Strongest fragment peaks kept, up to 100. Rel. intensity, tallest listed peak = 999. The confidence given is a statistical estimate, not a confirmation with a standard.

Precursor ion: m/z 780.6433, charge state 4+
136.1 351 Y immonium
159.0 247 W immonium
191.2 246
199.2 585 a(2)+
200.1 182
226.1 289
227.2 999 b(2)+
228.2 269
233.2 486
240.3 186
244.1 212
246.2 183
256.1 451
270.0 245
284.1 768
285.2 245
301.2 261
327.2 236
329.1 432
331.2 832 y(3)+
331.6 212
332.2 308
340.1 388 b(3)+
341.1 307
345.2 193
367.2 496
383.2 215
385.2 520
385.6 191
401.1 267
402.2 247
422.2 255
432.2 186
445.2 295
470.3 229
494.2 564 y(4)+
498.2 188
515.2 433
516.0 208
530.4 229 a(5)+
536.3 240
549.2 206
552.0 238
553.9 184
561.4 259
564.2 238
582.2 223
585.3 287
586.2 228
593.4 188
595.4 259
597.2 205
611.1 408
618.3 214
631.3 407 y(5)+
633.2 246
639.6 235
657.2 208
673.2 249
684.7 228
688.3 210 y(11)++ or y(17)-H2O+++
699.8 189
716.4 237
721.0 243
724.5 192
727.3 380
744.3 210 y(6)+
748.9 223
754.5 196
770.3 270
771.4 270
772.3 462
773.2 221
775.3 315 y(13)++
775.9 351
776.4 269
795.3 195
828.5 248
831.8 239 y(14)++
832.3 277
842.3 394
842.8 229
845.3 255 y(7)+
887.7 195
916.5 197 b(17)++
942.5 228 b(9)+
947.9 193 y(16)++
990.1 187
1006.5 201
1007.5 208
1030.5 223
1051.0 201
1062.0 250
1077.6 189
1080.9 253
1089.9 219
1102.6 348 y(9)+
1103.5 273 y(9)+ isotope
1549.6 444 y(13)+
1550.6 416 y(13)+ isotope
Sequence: LLLFAPDATPWTMISSSWEQTIHYPSK - 99%
Modified residues: none
Chemical formula: C146H215N33O41S
Matched intensity: 27%
Backbone bonds with an ion: 13 of 26
Order not fixed by the main ion series: F4-T9, P10-W11, T12-M13, E19-Q20, P25-K27

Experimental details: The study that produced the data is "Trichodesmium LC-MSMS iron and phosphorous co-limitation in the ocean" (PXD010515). Organism(s): Trichodesmium erythraeum IMS101. Proteins were digested with trypsin. Acquired on Orbitrap Fusion. Fragment masses are of low resolution, good to about 0.5 m/z.